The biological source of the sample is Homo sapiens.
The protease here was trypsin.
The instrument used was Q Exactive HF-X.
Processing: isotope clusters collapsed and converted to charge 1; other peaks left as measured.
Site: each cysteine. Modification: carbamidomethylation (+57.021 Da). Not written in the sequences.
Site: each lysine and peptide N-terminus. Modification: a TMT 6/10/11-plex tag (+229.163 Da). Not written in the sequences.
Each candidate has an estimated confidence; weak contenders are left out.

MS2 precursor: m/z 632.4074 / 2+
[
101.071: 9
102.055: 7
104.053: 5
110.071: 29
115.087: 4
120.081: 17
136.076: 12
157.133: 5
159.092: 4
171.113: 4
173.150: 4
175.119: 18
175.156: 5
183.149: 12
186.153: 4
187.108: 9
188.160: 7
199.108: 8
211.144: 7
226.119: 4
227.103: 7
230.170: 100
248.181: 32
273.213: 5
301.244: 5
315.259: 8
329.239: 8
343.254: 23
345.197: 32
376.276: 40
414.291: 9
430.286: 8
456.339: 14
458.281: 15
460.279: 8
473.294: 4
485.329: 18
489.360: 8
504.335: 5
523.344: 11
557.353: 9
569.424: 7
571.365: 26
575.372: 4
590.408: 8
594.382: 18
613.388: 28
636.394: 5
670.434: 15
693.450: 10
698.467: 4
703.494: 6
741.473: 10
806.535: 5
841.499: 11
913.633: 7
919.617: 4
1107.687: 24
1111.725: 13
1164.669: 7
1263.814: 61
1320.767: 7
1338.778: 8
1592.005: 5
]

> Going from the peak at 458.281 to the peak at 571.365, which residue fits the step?
The gap amounts to 113.084; the matching residue is leucine or isoleucine (L/I) at residue mass 113.084.

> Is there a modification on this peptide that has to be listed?
No, none.

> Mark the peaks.
376.28 is y1 +K; 523.34 is y2 +F; 594.38 is y3 +A; 693.45 is y4 +V; 806.54 is y5 +L; 919.62 is y6 +I; 345.20 is b1 +D; 458.28 is b2 +I; 571.37 is b3 +L; 670.43 is b4 +V; 741.47 is b5 +A; 430.29 is a2; 1263.81 is p; 120.08 is imm. F; 230.17 is intact tag

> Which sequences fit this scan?
DILVAFK
Certainty: 0.99

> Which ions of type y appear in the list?
y1, y2, y3, y4, y5 and y6.

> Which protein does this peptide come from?
Proactivator polypeptide-like 1 (PSAPL1, Q6NUJ1), residues 418 to 424.

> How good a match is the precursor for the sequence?
Theory gives m/z 632.4075; the error is then -0.1 ppm.